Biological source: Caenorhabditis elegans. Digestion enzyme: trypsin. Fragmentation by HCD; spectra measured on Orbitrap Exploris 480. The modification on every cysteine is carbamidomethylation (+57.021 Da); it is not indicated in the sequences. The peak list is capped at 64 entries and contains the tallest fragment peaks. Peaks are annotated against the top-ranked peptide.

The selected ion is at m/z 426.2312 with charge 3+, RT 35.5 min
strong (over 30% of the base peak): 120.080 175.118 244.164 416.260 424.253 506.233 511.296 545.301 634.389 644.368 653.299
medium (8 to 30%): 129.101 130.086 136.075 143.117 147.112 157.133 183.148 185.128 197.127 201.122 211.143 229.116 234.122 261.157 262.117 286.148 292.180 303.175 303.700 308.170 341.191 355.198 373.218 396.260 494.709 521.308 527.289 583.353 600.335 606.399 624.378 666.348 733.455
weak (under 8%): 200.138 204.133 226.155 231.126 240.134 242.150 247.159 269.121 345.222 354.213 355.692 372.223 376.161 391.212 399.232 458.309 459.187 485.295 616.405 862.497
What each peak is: 147.112 = y1 +K; 204.133 = y2 +G; 341.191 = y3 +H; 511.296 = y5 +GL; 624.378 = y6 +L; 506.233 = b4; 653.299 = b5 +F; 129.101 = y1-H2O; 130.086 = y1-NH3; 308.170 = internal-GLH; 120.080 = imm(F)
Assignment: RFSDFLGLHGK - confident, 99%
Mods: none; Mass error: -0.5 ppm; Explained intensity: 27%; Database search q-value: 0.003; From protein: PX domain-containing protein (snx-1, Q9GYJ9); Taxon: Caenorhabditis elegans; Observed mass: 1275.672 Da